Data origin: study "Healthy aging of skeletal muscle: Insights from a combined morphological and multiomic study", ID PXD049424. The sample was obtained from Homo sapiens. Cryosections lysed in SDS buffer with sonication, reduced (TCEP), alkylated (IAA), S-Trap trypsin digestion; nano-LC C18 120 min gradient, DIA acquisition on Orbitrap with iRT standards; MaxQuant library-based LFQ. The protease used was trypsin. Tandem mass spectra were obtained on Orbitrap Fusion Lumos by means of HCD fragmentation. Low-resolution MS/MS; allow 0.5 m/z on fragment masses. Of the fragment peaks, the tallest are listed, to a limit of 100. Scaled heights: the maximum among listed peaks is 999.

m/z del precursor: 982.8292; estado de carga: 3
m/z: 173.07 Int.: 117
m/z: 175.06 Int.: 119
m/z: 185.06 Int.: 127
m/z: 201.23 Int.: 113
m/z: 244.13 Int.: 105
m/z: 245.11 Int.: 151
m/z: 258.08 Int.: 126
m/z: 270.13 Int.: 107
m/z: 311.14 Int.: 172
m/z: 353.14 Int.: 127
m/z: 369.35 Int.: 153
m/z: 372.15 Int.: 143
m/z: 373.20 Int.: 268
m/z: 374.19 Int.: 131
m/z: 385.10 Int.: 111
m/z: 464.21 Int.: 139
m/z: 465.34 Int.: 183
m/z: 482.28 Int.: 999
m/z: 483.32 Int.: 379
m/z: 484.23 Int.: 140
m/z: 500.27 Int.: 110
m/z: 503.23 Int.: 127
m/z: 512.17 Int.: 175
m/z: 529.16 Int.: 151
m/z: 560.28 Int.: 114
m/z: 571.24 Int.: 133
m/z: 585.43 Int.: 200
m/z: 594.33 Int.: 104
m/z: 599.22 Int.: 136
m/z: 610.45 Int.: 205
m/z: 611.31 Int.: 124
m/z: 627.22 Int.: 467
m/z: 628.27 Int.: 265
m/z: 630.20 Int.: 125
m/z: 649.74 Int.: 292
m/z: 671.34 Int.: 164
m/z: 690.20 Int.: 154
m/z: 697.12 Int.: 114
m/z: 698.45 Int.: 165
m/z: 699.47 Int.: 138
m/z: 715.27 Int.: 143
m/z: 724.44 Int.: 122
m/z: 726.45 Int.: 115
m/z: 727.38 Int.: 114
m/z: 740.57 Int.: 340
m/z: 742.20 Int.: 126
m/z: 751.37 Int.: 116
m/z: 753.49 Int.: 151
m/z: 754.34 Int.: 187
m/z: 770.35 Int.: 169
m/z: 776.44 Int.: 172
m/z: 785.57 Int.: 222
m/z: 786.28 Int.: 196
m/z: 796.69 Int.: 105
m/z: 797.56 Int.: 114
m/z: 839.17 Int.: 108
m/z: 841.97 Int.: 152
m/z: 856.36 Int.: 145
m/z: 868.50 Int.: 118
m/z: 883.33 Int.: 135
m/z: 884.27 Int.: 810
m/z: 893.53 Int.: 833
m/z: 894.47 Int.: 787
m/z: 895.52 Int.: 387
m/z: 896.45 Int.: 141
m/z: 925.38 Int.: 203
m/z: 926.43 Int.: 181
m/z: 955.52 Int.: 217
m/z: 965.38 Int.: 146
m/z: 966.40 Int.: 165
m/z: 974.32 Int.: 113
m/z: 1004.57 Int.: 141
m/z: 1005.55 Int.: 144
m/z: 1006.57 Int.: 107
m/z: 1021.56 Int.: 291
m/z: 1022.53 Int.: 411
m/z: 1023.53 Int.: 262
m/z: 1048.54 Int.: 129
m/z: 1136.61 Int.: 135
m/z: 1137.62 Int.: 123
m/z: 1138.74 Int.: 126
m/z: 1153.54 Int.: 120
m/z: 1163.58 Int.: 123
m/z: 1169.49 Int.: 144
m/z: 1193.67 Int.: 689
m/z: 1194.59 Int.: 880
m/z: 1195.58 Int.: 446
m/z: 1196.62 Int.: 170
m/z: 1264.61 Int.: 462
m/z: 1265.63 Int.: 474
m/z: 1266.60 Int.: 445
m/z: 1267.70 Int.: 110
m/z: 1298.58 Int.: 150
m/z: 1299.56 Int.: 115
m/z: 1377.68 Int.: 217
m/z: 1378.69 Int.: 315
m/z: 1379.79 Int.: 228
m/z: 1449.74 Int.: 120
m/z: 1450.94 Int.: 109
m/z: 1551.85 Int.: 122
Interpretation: FGGEHVPN(deam)SPFQVTALAGDQPSVQPPLR [0.70]; else FGGEHVPNSPFQ(deam)VTALAGDQPSVQPPLR [0.10]
Too few site-determining ions to place the modification firmly.
Observed mass: 2945.466 Da
Peak assignments, assuming the first: 175.06 y1, 385.10 y3, 482.28 y4, 610.45 y5, 893.53 y8, 1021.56 y9, 1136.61 y10, 1193.67 y11, 1264.61 y12, 1377.68 y13, 627.22 b6, 512.17 b10²⁺, 1298.58 b12, 649.74 b12²⁺, 785.57 b15²⁺, 841.97 b16²⁺, 270.13 y2-H2O, 1004.57 y9-NH3, 244.13 b3-H2O, 776.44 b15-H2O²⁺, 868.50 b17-H2O²⁺, 483.32 y4 isotope, 1137.62 y10 isotope, 1299.56 b12 isotope